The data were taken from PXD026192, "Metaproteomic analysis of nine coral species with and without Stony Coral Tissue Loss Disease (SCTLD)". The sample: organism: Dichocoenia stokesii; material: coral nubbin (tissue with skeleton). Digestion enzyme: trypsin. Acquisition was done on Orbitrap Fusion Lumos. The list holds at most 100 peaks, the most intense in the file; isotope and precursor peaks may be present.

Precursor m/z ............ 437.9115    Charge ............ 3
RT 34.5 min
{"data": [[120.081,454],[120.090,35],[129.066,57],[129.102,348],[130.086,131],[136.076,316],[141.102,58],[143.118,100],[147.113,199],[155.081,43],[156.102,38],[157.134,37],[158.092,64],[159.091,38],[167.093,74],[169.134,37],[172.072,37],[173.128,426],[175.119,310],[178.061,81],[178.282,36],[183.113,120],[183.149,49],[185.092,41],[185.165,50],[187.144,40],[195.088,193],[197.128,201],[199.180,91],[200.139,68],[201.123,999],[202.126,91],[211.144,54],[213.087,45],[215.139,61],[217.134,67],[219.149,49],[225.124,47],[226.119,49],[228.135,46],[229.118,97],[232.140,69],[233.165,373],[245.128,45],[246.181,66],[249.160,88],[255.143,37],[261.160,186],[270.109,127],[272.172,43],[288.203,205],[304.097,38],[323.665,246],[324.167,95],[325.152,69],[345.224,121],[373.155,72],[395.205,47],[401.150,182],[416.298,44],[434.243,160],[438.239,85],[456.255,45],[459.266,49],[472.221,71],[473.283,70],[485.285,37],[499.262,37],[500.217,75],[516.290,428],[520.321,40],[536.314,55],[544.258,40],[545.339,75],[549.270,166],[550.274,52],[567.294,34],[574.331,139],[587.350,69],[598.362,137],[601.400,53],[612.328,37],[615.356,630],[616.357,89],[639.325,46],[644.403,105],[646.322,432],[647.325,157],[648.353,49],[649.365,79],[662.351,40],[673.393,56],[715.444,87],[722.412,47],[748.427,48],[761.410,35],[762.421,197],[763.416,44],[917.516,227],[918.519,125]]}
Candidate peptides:
1. SIGHPFVTQLGR (99%)
PTMs: none | Molecular formula: C59H94N18O16 | Calculated mass: 1310.7095 Da | Backbone bonds with an ion: 8 of 11 | Neutral mass: 1310.713 Da | Residues whose order the peaks leave open: S1-I2, G3-H4, P5-F6
Identified fragments: 120.081 [imm F]; 158.092 [y1-NH3]; 173.128 [a2]; 175.119 [y1]; 183.113 [b2-H2O]; 201.123 [b2]; 202.126 [b2 M+1]; 232.140 [y2]; 345.224 [y3]; 395.205 [b4]; 456.255 [y4-NH3]; 459.266 [y8++]; 473.283 [y4]; 574.331 [y5]; 639.325 [b6]; 673.393 [y6]; 917.516 [y8]; 918.519 [y8 M+1]